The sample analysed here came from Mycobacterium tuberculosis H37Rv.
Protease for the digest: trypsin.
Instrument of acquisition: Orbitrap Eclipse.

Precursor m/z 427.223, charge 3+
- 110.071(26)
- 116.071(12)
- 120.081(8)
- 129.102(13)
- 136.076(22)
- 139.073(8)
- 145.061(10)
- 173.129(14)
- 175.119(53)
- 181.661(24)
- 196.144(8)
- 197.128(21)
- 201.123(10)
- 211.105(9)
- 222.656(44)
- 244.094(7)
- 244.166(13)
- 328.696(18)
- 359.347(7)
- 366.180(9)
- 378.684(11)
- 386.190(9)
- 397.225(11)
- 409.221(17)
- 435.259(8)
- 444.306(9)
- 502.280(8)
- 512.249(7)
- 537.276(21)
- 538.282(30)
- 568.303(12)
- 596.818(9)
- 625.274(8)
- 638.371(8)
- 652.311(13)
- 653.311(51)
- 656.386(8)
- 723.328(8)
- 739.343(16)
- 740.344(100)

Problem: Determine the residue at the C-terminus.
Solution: Arginine, R.

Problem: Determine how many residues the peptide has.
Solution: The peptide is 11 residues long.

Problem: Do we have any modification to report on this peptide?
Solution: Modifications to report: none.

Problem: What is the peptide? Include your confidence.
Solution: SGNEVHPDLRR (very high, 99%)

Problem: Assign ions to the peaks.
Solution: 175.119 = y1+, 444.306 = y3+, 222.656 = y3++, 656.386 = y5+, 328.696 = y5++, 397.225 = y6++, 568.303 = y9++, 596.818 = y10++, 145.061 = b2+, 638.371 = y5-H2O+, 502.280 = y8-H2O++, 366.180 = int. EVH, 110.071 = H immonium

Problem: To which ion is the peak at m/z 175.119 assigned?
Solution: Assignment for m/z 175.119: y1+, i.e. the last residue (R), charge 1+.

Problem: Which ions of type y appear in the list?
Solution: y1, y3, y5, y6, y9 and y10.

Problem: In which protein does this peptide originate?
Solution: Possible esterase LipW (lipW, P96399), residues 2 to 12.